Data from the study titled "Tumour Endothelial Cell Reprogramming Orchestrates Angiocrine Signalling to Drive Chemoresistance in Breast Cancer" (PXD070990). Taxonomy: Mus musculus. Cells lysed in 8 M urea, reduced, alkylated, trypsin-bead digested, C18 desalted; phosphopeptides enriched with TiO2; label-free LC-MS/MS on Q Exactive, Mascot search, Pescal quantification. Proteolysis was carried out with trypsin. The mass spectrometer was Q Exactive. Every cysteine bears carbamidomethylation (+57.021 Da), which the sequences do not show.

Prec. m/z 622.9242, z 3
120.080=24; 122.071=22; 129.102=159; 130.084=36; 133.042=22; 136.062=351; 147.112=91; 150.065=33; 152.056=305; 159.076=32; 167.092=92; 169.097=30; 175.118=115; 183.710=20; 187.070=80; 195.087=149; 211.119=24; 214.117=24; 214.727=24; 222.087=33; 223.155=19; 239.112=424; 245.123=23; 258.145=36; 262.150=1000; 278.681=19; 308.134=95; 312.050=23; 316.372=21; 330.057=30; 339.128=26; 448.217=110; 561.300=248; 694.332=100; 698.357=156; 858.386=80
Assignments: 175.118 y1 +R; 262.150 y2 +S; 448.217 y4 +AD; 561.300 y5 +L; 698.357 y6 +H; 858.386 y7 +C; 239.112 b2 +TH; 245.123 y2-NH3; 308.134 b3-H3PO4; 211.119 a2; 159.076 int AD-CO; 187.070 int AD; 214.117 int NV; 120.080 imm(F); 133.042 imm(C(cam))
Candidate: THS[Phospho]FENVNCHLADSR
Match probability: 0.99
Next best: n/a
Formula: C73H112N25O29PS; Theoretical neutral mass: 1865.7516 Da; Explained intensity: 60%; Bond coverage: 7 of 14; Protein match: DENN domain-containing protein 4C (Dennd4c, A6H8H2); Position in protein: 1094-1108; Order not shown by the fragments: T1-H2, S3-N8, A12-D13